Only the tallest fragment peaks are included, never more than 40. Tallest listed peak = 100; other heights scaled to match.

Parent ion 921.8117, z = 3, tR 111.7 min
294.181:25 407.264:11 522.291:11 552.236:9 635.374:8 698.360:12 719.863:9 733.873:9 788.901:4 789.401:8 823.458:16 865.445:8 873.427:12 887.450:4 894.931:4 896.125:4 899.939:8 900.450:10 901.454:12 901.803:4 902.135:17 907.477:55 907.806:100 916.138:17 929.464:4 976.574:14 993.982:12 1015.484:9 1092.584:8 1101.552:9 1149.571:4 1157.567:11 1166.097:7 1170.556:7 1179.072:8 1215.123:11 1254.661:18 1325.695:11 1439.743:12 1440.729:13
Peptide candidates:
  (+43.01)-KYVKNTHATTHNAYDLEVIDIFK [99%]
PTMs: carbamylation on the N-terminus | Formula: C125H191N33O38 | Mass error: +3.8 ppm | Bond coverage: 13 of 22 | From protein: Poly [ADP-ribose] polymerase 1 (PARP1, P09874) | Location: 816-838 | Species: Homo sapiens | Precursor neutral mass: 2762.413 Da
Labelled peaks: y2 at 294.181; y10 at 1254.661; parent-17^3 at 916.138; y8 at 976.574; y17^2 at 993.982; y12 at 1439.743; y11 at 1325.695; y21^2 at 1215.123; y3 at 407.264; y4 at 522.291; y19^2 at 1101.552; b17^2 at 1015.484; b12^2 at 719.863; y5 at 635.374; y13^2 13C at 789.401; b20^2 at 1179.072; b20-17^2 at 1170.556; y13^2 at 788.901

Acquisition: This one is from Homo sapiens. Recorded for this sample: strain: LoVo. The peptides come from proteins digested with trypsin. The fragmentation method was HCD.